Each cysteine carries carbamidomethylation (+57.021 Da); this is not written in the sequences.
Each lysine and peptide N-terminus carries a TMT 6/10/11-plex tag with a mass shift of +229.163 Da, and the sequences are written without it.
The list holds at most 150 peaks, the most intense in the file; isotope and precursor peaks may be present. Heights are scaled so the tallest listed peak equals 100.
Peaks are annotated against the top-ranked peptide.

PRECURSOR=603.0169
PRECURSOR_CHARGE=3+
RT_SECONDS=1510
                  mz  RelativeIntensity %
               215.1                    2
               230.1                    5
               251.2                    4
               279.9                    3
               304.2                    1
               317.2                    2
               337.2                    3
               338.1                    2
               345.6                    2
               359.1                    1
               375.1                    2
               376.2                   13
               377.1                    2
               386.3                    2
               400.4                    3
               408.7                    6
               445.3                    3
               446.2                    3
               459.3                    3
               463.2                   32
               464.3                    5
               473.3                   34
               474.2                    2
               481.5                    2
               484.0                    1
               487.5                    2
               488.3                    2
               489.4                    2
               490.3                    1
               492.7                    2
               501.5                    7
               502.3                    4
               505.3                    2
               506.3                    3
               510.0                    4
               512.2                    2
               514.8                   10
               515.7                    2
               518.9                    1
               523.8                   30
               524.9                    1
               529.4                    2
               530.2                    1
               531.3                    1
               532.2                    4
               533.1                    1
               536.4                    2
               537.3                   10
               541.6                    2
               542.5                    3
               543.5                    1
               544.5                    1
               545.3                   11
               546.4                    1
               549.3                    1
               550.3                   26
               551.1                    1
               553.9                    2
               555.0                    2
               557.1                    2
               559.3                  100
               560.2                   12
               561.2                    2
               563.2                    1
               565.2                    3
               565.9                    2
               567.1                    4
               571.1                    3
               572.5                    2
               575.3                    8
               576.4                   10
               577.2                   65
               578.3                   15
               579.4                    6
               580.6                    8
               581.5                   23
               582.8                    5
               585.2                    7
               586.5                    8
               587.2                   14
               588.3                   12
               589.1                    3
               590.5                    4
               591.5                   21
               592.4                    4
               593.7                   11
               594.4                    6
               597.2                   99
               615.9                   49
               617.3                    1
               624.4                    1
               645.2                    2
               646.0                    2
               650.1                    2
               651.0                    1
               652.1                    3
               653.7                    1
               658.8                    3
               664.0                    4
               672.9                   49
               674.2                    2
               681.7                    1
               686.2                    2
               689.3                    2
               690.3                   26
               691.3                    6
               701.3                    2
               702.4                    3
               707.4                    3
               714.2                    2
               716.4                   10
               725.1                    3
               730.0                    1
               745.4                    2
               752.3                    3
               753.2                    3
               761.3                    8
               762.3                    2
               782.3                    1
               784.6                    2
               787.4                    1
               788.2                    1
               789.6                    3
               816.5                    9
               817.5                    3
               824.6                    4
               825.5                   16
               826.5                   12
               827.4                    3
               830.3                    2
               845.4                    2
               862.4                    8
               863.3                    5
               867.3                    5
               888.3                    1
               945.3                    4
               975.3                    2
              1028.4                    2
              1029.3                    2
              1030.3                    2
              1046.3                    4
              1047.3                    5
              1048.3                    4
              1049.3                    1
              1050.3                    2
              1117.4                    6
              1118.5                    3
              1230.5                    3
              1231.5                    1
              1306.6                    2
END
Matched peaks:
y(1)	376.2
y(2)	463.2
y(3)	577.2
y(4)	690.3
y(5)	761.3
y(6)	862.4
b(1)	386.3
b(5)	816.5
b(7)++	523.8
b(8)	1117.4
b(8)++	559.3
b(9)	1230.5
b(9)++	615.9
b(10)++	672.9
b(11)++	716.4
y(2)-H2O	445.3
y(2)-NH3	446.2
b(3)-NH3	585.2
b(7)-H2O++	514.8
b(8)-H2O++	550.3
b(6)++ or a(2)	473.3
precursor-H2O+++	597.2
y(1) isotope	377.1
y(2) isotope	464.3
y(3) isotope	578.3
y(4) isotope	691.3
y(5) isotope	762.3
b(5) isotope	817.5
y(6) isotope	863.3
b(8) isotope	1118.5
b(9) isotope	1231.5
Top candidate: RDTTLETALNSK
Estimated confidence: 0.99
Error: +2.0 ppm
Bond coverage: 8 of 11
Protein: SWI/SNF-related matrix-associated actin-dependent regulator of chromatin subfamily A member 2 (SMARCA2, P51531)
Protein positions: 402-413
Observed mass: 1806.029 Da
Order not fixed by the main ion series: D2-L5

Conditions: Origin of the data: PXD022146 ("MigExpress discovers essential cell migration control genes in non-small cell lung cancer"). The sample was obtained from Homo sapiens. The digesting enzyme was trypsin. The peptide ions were fragmented by CID; the mass spectrometer was Orbitrap Fusion Lumos. Low-resolution MS/MS; allow 0.5 m/z on fragment masses.